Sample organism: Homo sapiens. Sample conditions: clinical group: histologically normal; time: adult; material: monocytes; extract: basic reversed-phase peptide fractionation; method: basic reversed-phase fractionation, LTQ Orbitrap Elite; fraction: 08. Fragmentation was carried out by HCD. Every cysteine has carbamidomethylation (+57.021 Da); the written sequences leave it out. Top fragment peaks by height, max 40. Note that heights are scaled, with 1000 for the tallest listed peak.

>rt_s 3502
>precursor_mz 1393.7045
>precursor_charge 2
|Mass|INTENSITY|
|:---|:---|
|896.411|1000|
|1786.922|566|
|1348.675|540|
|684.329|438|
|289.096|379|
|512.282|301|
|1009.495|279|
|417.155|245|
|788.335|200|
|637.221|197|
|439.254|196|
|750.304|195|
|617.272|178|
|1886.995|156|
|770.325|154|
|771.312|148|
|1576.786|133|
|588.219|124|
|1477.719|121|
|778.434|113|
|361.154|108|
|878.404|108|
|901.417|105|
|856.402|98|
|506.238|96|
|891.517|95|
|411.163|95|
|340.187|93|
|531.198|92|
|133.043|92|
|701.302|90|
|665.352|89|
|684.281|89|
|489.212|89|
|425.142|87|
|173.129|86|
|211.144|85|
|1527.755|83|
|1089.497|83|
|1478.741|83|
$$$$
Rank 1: SICQQNGIVPIVEPEILPDGDHDLK [0.99]
Error: -0.4 ppm; Matched intensity: 81%; Bond coverage: 13 of 24; Order not shown by the fragments: S1-C3, N6-G7, P10-I11, P14-I16, P18-D19, G20-D21, H22-K25
Assigned peaks:
133.04,C(cam) immonium
173.13,a2
211.14,int(PI)
289.10,int(CQ)
340.19,int(PEI)
361.15,b3
417.16,int(CQQ)
425.14,int(DGDH)
439.25,int(PIVE)
489.21,b4
512.28,y4
531.20,int(CQQN)
617.27,b5
637.22,int(PDGDHD)
665.35,int(PIVEPE)
684.33,y6
770.33,b7-H2O
771.31,b7-NH3
788.34,b7
878.40,y8-H2O
896.41,y8
901.42,b8
1009.50,y9
1348.68,y12
1477.72,y13
1576.79,y14
1786.92,y16